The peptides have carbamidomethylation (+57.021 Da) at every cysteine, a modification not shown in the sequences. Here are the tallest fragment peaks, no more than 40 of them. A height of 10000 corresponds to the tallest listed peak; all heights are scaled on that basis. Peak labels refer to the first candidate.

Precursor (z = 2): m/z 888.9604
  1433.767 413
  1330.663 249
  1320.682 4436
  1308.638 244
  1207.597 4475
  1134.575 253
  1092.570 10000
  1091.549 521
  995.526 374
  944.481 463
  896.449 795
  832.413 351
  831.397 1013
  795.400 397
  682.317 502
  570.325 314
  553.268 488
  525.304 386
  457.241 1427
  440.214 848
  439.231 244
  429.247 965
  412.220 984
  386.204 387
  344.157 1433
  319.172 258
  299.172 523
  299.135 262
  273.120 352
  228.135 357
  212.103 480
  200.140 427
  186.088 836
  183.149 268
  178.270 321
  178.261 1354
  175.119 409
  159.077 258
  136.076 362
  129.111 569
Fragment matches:
- 175.119: y1 +R
- 319.172: y3 +GS
- 682.317: y6 +EAY
- 795.400: y7 +I
- 896.449: y8 +T
- 995.526: y9 +V
- 1092.570: y10 +P
- 1207.597: y11 +D
- 1320.682: y12 +L
- 1433.767: y13 +I
- 159.077: b2 +AS
- 344.157: b4 +AN
- 457.241: b5 +I
- 570.325: b6 +L
- 212.103: b3-H2O
- 439.231: b5-H2O
- 440.214: b5-NH3
- 429.247: a5
- 186.088: int(AN)
- 200.140: int(NI-CO)
- 228.135: int(NI)
- 273.120: int(SAN)
- 299.172: int(ANI)
- 386.204: int(SANI)
- 136.076: imm. Y
Top candidate: ASANILDPVTIEAYGSR - 0.99
Calculated mass: 1775.9054 Da | Precursor error: +0.5 ppm | Share of listed intensity explained: 80% | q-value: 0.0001 | Species: Rhizobium etli | Observed mass: 1775.906 Da | Residues the ladder does not order: A1-S2, A3-N4, E12-Y14, G15-S16

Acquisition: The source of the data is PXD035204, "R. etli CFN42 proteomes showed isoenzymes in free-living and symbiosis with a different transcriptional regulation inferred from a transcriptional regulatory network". The sample was prepared from Rhizobium etli CFN 42. Comparative proteomics of Rhizobium etli CFN42 grown free-living for 6 h in ammonium-succinate minimal medium versus bacteroids isolated from Phaseolus vulgaris nodules at 18 days post-inoculation. Protein profiles were used to identify condition-specific isoenzymes and to infer transcriptional regulatory networks for each state. Conditions of this sample: strain: CFN42; material: free-living cells; setting: free-living culture; time: 6 h growth; medium: minimal medium with ammonium chloride and succinate. Proteins were digested with trypsin. The measurements used LTQ as the mass spectrometer and HCD for fragmentation.